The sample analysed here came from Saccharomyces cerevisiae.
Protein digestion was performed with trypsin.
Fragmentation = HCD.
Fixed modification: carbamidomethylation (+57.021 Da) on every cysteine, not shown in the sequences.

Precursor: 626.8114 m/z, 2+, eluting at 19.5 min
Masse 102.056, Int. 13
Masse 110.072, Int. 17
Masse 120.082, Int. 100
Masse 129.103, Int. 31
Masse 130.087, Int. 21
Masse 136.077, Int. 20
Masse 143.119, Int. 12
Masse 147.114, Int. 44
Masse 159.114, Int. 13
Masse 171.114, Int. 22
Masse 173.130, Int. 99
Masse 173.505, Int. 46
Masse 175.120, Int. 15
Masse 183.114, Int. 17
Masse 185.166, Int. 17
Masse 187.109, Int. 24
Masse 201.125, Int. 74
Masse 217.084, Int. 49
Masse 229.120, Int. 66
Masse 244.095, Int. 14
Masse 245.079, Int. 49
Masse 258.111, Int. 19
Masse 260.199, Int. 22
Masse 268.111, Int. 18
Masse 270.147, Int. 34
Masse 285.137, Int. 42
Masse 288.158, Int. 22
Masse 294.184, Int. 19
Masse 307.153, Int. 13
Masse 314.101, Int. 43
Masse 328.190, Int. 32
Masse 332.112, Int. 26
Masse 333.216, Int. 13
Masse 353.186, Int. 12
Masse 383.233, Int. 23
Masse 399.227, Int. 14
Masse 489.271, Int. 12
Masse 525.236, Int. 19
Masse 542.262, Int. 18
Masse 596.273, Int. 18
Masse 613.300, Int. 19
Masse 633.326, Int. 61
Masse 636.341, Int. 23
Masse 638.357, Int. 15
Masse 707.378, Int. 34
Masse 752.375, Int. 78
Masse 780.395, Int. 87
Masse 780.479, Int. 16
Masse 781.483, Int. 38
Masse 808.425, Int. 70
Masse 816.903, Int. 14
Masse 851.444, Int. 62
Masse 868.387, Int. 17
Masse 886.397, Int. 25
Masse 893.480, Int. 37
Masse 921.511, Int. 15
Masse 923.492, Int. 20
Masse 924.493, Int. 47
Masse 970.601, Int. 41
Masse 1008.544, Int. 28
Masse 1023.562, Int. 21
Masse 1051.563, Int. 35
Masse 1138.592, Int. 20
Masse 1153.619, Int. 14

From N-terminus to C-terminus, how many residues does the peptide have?
Number of residues: 11.

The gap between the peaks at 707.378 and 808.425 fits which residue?
gap=101.047; residue=threonine (T); residue mass=101.048

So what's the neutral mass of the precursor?
By the relation M = (m/z − 1.00728) × 2, M is 1251.608 Da.

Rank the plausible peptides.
{"DESLTAFNDLK": 0.99}

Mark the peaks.
120.082 immonium F
808.425 y_7
245.079 b_2
217.084 a_2
147.114 y_1
314.101 b_3-H2O
707.378 y_6
129.103 y_1-H2O
1008.544 y_9
332.112 b_3
636.341 y_5
260.199 y_2
130.087 y_1-NH3
921.511 y_8
102.056 immonium E
489.271 y_4

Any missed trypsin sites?
None present.